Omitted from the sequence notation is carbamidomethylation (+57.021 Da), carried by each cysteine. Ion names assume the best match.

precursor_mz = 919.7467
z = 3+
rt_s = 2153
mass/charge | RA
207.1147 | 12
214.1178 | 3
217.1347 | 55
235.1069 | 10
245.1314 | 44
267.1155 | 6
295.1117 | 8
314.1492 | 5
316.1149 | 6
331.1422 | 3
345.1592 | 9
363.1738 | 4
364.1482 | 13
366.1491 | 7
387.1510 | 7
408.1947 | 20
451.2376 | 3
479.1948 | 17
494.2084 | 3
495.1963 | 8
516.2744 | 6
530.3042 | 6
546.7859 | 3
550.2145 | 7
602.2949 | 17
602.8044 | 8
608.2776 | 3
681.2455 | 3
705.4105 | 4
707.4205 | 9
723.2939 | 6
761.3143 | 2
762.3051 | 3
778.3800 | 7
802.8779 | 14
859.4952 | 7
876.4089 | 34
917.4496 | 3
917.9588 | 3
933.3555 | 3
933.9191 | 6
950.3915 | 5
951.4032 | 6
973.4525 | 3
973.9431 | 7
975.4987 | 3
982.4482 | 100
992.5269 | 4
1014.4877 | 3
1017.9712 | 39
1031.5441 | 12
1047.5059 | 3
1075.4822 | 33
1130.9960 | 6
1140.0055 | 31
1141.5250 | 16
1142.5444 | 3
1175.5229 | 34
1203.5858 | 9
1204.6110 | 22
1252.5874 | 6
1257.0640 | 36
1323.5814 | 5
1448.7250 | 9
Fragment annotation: y19^2 = 982.4482 | a2 = 217.1347 | b2 = 245.1314 | y20^2 = 1017.9712 | y24^2 = 1257.0640 | y23^2 = 1175.5229 | y17^2 = 876.4089 | y21^2 = 1075.4822 | y22^2 = 1140.0055 | b3 = 408.1947 | y11^2 = 602.2949 | y16^2 = 802.8779 | int YAE = 364.1482 | y9 = 1031.5441 | int YA-28 = 207.1147 | int YA = 235.1069 | y11 = 1203.5858 | int MY = 295.1117 | y19-17^2 = 973.9431 | y7 = 859.4952 | int AEDA = 387.1510 | int MYA = 366.1491 | int MY-28 = 267.1155 | y22-18^2 = 1130.9960 | y9^2 = 516.2744 | y18^2 = 933.9191 | b6 = 723.2939 | int AED = 316.1149 | b5 = 608.2776 | y19-18^2 = 973.4525
Likeliest peptide: IMYAEDAPDFGAASDGDGDRNMILGR
ID confidence: high
Mass error: +0.5 ppm
Backbone bonds with an ion: 12 of 25
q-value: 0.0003
Residues the ladder does not order: I1-M2, G11-D15, G16-D17, G18-D19, R20-R26

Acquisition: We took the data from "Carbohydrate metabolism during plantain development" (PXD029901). Organism of origin: Musa AAB Group. Conditions of this sample: material: fruit pulp; extract: phenol extraction, ammonium acetate precipitation, tryptic digest. Protease: trypsin. The mass spectrometer used for acquisition was Q Exactive.